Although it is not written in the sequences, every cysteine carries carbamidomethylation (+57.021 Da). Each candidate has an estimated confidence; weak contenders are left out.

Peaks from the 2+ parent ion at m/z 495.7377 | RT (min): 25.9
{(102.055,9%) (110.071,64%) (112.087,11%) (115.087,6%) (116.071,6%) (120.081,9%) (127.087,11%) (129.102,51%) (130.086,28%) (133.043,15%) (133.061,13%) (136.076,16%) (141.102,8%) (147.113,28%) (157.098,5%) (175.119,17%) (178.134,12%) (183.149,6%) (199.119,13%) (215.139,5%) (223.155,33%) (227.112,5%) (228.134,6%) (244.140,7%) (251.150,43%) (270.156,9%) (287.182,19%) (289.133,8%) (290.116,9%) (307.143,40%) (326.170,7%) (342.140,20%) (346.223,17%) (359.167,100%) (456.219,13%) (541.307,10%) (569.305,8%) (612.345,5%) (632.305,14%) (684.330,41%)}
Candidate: RSDPLDCK, 99%
Modified residues: only the fixed ones
Theoretical neutral mass: 989.4600 Da
Precursor mass error: +0.8 ppm
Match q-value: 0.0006
Neutral mass: 989.461 Da
Order taken from the database: R1-S2
What each peak is:
112.087: imm R-NH3
129.102: y1-H2O
130.086: y1-NH3
133.043: imm C(cam)
147.113: y1
227.112: b2-NH3
244.140: b2
289.133: y2-H2O
290.116: y2-NH3
307.143: y2
326.170: int DPL
342.140: b3-NH3
359.167: b3
456.219: b4
541.307: a5
569.305: b5
632.305: y5
684.330: b6

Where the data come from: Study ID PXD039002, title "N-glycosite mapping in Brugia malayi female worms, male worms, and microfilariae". Source organism: Brugia malayi. Experimental condition: material: microfilariae; time: microfilariae; treatment: PNGase F deglycosylation in 18O water; extract: total tryptic peptides (no enrichment). The digesting enzyme was trypsin. Precursors were fragmented using HCD; instrument: Q Exactive.